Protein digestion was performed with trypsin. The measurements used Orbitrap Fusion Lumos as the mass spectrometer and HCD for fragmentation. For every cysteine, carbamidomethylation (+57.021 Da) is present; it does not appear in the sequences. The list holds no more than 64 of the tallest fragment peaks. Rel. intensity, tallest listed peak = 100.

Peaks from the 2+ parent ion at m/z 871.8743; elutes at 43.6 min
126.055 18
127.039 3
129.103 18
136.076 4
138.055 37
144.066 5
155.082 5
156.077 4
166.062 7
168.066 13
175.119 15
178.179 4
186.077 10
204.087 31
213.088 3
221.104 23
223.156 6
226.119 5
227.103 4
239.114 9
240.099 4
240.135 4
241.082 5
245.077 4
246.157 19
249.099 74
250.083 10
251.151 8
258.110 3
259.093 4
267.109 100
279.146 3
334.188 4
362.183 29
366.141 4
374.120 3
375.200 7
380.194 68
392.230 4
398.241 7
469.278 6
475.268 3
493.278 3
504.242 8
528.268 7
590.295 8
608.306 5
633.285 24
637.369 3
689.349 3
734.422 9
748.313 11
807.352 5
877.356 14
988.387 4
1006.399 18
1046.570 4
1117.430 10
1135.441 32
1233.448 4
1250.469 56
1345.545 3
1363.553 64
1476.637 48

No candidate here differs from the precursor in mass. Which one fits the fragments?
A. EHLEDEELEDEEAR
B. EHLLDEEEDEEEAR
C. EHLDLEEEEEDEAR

B = EHLLDEEEDEEEAR. Ion matches (b and y): 10 for A, 17 for B and 13 for C.

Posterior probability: 99%
Assigned peaks: 175.119 is y1 | 223.156 is internal HL-CO | 239.114 is a2 | 241.082 is internal EE-H2O | 245.077 is internal DE | 246.157 is y2 | 249.099 is b2-H2O | 251.151 is internal HL | 259.093 is internal EE | 267.109 is b2 | 362.183 is b3-H2O | 374.120 is internal DEE | 375.200 is y3 | 380.194 is b3 | 475.268 is b4-H2O | 493.278 is b4 | 504.242 is y4 | 590.295 is b5-H2O | 608.306 is b5 | 633.285 is y5 | 748.313 is y6 | 807.352 is y13 2+ | 877.356 is y7 | 988.387 is y8-H2O | 1006.399 is y8 | 1117.430 is y9-H2O | 1135.441 is y9 | 1233.448 is y10-NH3 | 1250.469 is y10 | 1345.545 is y11-H2O | 1363.553 is y11 | 1476.637 is y12